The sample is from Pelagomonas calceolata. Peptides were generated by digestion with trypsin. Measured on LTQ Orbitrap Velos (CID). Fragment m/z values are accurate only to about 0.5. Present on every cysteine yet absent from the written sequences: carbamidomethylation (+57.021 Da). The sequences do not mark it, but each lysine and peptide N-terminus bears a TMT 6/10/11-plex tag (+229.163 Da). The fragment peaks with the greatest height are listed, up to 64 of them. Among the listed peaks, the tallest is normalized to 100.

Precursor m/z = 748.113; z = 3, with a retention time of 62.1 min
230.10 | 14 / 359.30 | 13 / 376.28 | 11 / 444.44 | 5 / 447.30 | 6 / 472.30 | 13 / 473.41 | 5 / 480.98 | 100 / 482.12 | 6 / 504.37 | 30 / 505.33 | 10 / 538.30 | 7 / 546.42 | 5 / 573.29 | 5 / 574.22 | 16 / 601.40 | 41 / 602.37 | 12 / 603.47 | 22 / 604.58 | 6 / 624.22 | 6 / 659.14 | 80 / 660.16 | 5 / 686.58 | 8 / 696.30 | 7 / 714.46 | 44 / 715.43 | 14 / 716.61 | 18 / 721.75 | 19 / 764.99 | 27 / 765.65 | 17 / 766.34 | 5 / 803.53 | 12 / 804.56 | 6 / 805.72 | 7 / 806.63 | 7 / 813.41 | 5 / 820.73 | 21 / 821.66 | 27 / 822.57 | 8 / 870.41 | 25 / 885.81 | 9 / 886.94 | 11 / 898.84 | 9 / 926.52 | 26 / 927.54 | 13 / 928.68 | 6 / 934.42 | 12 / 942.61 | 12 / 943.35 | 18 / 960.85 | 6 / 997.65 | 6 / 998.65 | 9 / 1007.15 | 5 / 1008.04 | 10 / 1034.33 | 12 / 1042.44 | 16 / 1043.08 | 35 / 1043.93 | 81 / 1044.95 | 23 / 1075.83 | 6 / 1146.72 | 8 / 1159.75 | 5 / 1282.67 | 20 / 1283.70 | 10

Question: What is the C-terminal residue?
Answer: K = lysine.

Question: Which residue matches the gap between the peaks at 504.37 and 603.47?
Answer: The spacing of 99.10 matches valine (V), whose residue mass is 99.07.

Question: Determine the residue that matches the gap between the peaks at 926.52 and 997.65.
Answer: The gap is 71.13, which matches alanine (A), residue mass 71.04.

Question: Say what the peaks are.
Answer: [(376.28, "y1 +K"), (447.30, "y2 +A"), (504.37, "y3 +G"), (603.47, "y4 +V"), (480.98, "y5 2+ +K"), (1075.83, "y6 +D"), (538.30, "y6 2+"), (1146.72, "y7 +A"), (574.22, "y7 2+"), (659.14, "y9 2+ +AV"), (716.61, "y10 2+ +D"), (764.99, "y11 2+ +P"), (821.66, "y12 2+ +L"), (942.61, "y14 2+ +IE"), (472.30, "b2 +EI"), (601.40, "b3 +E"), (714.46, "b4 +L"), (926.52, "b6 +PD"), (997.65, "b7 +A"), (1282.67, "b10 +VAD"), (820.73, "b11 2+ +K"), (870.41, "b12 2+ +V"), (898.84, "b13 2+ +G"), (444.44, "a2"), (573.29, "a3"), (359.30, "b1 or y1-NH3"), (934.42, "b14 2+ or y14-NH3 2+"), (473.41, "b2 M+1"), (505.33, "y3 M+1"), (602.37, "b3 M+1"), (604.58, "y4 M+1"), (715.43, "b4 M+1"), (927.54, "b6 M+1"), (1283.70, "b10 M+1")]

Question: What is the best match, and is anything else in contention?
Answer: EIELPDAVADKVGAK (near certain)

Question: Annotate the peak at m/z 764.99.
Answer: m/z 764.99 represents y11 2+, namely the last 11 residues (PDAVADKVGAK), charge 2+.